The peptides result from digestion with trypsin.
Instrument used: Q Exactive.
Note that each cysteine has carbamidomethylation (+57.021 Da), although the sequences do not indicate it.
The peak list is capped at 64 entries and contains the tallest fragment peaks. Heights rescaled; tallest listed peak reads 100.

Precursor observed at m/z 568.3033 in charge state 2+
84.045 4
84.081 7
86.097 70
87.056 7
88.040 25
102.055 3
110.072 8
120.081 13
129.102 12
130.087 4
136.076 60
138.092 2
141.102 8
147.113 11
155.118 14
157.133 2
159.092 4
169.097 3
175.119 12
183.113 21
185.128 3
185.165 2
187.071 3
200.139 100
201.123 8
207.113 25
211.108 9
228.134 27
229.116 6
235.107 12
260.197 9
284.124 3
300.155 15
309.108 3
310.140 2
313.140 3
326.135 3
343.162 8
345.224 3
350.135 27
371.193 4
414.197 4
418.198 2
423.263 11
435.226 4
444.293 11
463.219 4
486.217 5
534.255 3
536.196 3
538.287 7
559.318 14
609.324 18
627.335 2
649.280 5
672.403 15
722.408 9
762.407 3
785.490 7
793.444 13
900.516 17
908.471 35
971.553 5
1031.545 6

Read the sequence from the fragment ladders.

For precursor m/z 568.3033 and charge 2+: neutral mass 1134.592 Da.

y ladder, starting at 19.018 for water plus a proton, read from the C-terminus:
y1 147.113: +128.095 = K
y2 260.197: +113.084 = L/I
y3 423.263: +163.066 = Y
y4 538.287: +115.024 = D
y5 609.324: +71.037 = A
y6 722.408: +113.084 = L/I
y7 793.444: +71.036 = A
y8 908.471: +115.027 = D
From the final y ion to the full peptide (MH+): 227.13 = a gap, perhaps A + R, or L/I + N, or Q + V

b ladder from the N-terminus, baseline proton = 1.007:
b2 228.134: +227.127 = a gap, perhaps A + R, or L/I + N, or Q + V
b3 343.162: +115.028 = D
b4 414.197: +71.035 = A

Putting the steps together: [gap 227.127]DALADYLK. This is not a full sequence. I and L are not distinguished.

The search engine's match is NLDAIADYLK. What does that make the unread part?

227.127: NL, 227.127 by calculation
The peptide's calculated mass is 1134.592 Da.

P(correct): 0.99
Marked peaks: 84.08 is imm. K-NH3, 86.10 is imm. L/I, 87.06 is a1, 88.04 is imm. D, 129.10 is y1-H2O, 130.09 is y1-NH3, 136.08 is imm. Y, 147.11 is y1, 157.13 is int(AI-CO), 185.13 is int(AI), 187.07 is int(DA), 200.14 is a2, 201.12 is int(LD-CO), 211.11 is b2-NH3, 228.13 is b2, 229.12 is int(LD), 260.20 is y2, 300.16 is int(LDA), 326.14 is b3-NH3, 343.16 is b3, 371.19 is int(DAIA), 414.20 is b4, 423.26 is y3, 538.29 is y4, 609.32 is y5, 722.41 is y6, 793.44 is y7, 908.47 is y8
Looks chimeric with: YADLLDVVAR (2+), giving 175.12 is y1, 235.11 is b2, 345.22 is y3, 350.14 is b3, 444.29 is y4, 463.22 is b4, 559.32 is y5, 672.40 is y6, 785.49 is y7, 900.52 is y8, 971.55 is y9